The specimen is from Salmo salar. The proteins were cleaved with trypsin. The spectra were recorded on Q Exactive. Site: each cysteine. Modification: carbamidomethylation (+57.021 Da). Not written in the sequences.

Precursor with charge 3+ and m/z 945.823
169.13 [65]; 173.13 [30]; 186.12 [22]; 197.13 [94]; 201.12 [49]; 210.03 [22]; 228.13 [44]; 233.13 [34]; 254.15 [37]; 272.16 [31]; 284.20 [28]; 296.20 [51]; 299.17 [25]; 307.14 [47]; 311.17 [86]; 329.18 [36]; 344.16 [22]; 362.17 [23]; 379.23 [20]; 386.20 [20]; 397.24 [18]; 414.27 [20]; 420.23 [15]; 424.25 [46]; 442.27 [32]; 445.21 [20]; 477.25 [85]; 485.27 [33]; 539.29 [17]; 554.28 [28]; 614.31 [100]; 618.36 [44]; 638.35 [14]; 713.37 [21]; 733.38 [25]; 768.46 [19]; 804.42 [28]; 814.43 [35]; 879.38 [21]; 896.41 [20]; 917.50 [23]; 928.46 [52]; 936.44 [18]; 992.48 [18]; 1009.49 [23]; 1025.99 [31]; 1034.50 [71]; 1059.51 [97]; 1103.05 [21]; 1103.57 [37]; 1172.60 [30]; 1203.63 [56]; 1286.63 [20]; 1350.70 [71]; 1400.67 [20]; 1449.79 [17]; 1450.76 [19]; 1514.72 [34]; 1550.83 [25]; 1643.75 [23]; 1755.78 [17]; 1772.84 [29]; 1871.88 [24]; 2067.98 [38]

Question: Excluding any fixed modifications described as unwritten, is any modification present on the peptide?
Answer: The answer is no.

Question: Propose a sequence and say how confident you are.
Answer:
  GIISALNVPVVEENNNIMNTVHGLCK	99%

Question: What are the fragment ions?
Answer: y5+ at 614.31; y9+ at 1059.51; VP internal at 197.13; NVP internal at 311.17; y4+ at 477.25; y18++ at 1034.50; VP-CO internal at 169.13; y8+ at 928.46; VPV internal at 296.20; IS internal at 201.12; y2+ at 307.14; b5-H2O+ at 424.25; LN internal at 228.13; y18+ at 2067.98; ISA-H2O internal at 254.15; y7+ at 814.43; y13+ at 1514.72; b5+ at 442.27; ISA internal at 272.16; y18-NH3++ at 1025.99; IS-CO internal at 173.13; y10+ at 1172.60; b3+ at 284.20; PVVEE internal at 554.28; ALN internal at 299.17; y16+ at 1871.88; y14+ at 1643.75; y6+ at 713.37; a5+ at 414.27; y12+ at 1400.67; SALN internal at 386.20; y11+ at 1286.63; b8+ at 768.46; y16++ at 936.44; y15-NH3+ at 1755.78; y3+ at 420.23

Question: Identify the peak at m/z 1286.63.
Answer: That peak, m/z 1286.63, is y11+: the last 11 residues (NIMNTVHGLCK), charge 1+.

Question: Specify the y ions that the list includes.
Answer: y2, y3, y4, y5, y6, y7, y8, y9, y10, y11, y12, y13, y14, y16 and y18.

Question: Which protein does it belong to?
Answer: Apolipoprotein B-100 (apoba, A0A1S3SQ44), residues 151 to 176.

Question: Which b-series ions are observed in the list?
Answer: b3, b5 and b8.